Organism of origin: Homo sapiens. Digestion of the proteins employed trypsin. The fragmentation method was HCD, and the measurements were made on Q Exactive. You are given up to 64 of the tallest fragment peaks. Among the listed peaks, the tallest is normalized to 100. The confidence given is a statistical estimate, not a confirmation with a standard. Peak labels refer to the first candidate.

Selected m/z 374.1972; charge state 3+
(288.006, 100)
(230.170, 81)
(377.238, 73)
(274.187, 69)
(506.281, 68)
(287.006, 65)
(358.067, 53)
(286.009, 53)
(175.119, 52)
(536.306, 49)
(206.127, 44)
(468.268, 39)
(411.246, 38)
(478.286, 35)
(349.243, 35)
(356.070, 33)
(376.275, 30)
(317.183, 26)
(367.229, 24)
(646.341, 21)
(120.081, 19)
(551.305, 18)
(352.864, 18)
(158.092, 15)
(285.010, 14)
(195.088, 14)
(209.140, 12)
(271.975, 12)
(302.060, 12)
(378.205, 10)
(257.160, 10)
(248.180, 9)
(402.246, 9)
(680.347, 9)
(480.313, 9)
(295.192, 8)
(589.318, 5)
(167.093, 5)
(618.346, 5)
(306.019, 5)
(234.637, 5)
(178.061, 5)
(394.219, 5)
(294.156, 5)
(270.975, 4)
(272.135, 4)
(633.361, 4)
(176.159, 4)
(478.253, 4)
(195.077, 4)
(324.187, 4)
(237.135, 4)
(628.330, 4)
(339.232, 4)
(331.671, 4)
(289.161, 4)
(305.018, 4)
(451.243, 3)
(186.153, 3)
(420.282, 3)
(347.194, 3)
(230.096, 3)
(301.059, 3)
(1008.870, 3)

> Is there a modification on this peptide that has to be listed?
Yes; a TMT 6/10/11-plex tag on the N-terminus and oxidation on M3.

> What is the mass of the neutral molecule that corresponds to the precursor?
Evaluating 3 × (m/z − 1.00728) gives 1119.570 Da.

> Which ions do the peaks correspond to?
whole tag (230.170), b1 (377.238), y2 (274.187), b2 (506.281), y1 (175.119), y3++ (206.127), y4 (468.268), y3 (411.246), a2 (478.286), a1 (349.243), b4-CH4SO (646.341), imm. F (120.081), y5-CH4SO (551.305), p-CH4SO+++ (352.864), y1-NH3 (158.092), y2-NH3 (257.160), y6-CH4SO (680.347), b3-CH4SO (589.318), y4++ (234.637), y3-NH3 (394.219), internal-GHV (294.156), y4-NH3 (451.243)

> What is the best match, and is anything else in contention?
  [TMT6plex]-FEM[Oxidation]GHVR (99%)

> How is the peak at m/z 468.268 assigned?
m/z 468.268 corresponds to y4, i.e. the last 4 residues (GHVR), charge 1+.

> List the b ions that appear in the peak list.
b1 and b2.

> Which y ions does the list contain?
y1, y2, y3 and y4.

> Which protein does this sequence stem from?
Procollagen-lysine,2-oxoglutarate 5-dioxygenase 1 (PLOD1, Q02809), residues 221 to 227.